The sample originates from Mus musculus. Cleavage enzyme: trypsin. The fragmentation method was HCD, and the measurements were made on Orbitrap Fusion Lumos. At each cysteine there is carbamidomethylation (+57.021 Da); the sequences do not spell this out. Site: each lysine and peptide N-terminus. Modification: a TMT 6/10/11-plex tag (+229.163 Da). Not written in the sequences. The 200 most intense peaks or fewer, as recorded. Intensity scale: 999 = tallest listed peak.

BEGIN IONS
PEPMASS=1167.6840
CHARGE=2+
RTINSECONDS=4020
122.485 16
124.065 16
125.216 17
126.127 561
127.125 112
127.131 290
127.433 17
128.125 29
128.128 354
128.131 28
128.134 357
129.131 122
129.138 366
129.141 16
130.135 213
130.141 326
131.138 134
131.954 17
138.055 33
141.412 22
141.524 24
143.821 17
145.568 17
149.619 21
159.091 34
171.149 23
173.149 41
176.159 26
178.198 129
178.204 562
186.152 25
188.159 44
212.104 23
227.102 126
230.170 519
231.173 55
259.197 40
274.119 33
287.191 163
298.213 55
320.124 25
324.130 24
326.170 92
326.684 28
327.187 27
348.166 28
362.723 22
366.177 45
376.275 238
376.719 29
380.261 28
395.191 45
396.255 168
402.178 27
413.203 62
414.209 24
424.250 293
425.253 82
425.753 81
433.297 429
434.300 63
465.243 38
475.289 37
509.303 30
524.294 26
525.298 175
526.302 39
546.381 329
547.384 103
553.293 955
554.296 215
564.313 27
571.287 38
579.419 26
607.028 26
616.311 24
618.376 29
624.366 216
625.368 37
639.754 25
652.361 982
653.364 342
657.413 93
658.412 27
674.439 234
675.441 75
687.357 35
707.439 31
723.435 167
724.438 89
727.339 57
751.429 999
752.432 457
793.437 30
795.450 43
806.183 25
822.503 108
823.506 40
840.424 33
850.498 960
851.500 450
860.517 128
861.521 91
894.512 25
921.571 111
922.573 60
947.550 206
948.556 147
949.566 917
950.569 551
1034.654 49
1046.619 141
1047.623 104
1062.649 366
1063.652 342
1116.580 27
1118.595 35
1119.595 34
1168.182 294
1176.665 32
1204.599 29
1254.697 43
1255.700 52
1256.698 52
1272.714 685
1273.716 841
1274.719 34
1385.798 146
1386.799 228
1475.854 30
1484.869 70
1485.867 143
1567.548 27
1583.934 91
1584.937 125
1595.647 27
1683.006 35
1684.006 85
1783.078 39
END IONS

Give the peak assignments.
ion	m/z
y1 +K	376.275
y2 +G	433.297
y3 +L	546.381
y4 +Q	674.439
y5 +W	860.517
y6 +S	947.550
y7 +V	1046.619
y9 +PE	1272.714
y10 +I	1385.798
y11 +V	1484.869
y12 +V	1583.934
y13 +V	1683.006
b1 +G	287.191
b2 +H	424.250
b3 +E	553.293
b4 +V	652.361
b5 +V	751.429
b6 +V	850.498
b7 +V	949.566
b8 +I	1062.649
y4-NH3	657.413
y9-H2O	1254.697
a1	259.197
a2	396.255
a3	525.298
a4	624.366
a5	723.435
a6	822.503
a7	921.571
a8	1034.654
internal PE	227.102
internal SW	274.119
internal VVV	298.213
internal PEV	326.170
internal HEV-H2O	348.166
internal HEV	366.177
internal SWQ	402.178
internal PEVS	413.203
internal HEVV	465.243
internal PEVSWQ	727.339
imm(W)	159.091
tag ion	230.170
tag reporter	126.127
tag reporter	127.125
tag reporter	127.131
tag reporter	128.125
tag reporter	128.128
tag reporter	128.131
tag reporter	128.134
tag reporter	129.131
tag reporter	129.138
tag reporter	129.141
tag reporter	130.135
tag reporter	130.141
tag reporter	131.138
tag ion+i	231.173
internal PEVS+i	414.209
b2+i	425.253
y2+i	434.300
a3+i	526.302
y3+i	547.384
b3+i	554.296
a4+i	625.368
b4+i	653.364
y4-NH3+i	658.412
y4+i	675.441
a5+i	724.438
b5+i	752.432
a6+i	823.506
b6+i	851.500
y5+i	861.521
a7+i	922.573
y6+i	948.556
b7+i	950.569
y7+i	1047.623
b8+i	1063.652
y9-H2O+i	1255.700
y9-H2O+2i	1256.698
y9+i	1273.716
y9+2i	1274.719
y10+i	1386.799
y12+i	1584.937

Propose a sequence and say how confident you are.
GHEVVVVIPEVSWQLGK (99%)

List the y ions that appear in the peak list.
y1, y2, y3, y4, y5, y6, y7, y9, y10, y11, y12 and y13.

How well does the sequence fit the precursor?
The calculated m/z is 1167.6829, so the error is +0.9 ppm.

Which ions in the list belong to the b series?
b1, b2, b3, b4, b5, b6, b7 and b8.

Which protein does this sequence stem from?
UDP-glucuronosyltransferase 1A9 (Ugt1a9, Q62452), residues 50 to 66.